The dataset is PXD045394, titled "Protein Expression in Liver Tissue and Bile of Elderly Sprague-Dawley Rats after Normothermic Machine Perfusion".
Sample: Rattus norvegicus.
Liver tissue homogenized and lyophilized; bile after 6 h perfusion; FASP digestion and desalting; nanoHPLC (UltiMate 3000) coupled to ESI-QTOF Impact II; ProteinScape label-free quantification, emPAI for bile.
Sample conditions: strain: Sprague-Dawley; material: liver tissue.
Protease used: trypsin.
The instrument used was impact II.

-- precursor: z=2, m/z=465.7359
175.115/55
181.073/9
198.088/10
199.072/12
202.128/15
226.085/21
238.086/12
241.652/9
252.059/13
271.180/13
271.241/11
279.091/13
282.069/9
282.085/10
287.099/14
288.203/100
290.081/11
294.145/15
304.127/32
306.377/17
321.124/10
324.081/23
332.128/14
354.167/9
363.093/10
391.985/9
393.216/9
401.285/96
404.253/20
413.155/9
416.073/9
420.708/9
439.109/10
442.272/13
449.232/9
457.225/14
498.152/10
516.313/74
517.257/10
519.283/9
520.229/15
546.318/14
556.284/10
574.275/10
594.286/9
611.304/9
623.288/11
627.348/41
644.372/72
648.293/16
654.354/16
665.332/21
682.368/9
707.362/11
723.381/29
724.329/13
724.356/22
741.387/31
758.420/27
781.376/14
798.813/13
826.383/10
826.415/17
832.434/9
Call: DGNQDLIR
Confidence in the match: very strong
Competing matches: nothing close
Chemical formula: C37H63N13O15
Calculated monoisotopic mass: 929.4567 Da
Precursor error: +0.6 ppm
Cleavages seen: 5 of 7
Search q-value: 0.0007
Termini: one end was not made by the enzyme
Residues whose order the peaks leave open: D1-G2, I7-R8
Annotated peaks: 288.203 [y2] | 401.285 [y3] | 516.313 [y4] | 644.372 [y5] | 758.420 [y6] | 287.099 [b3] | 271.180 [y2-NH3] | 627.348 [y5-NH3] | 741.387 [y6-NH3] | 457.225 [prec-NH3^2]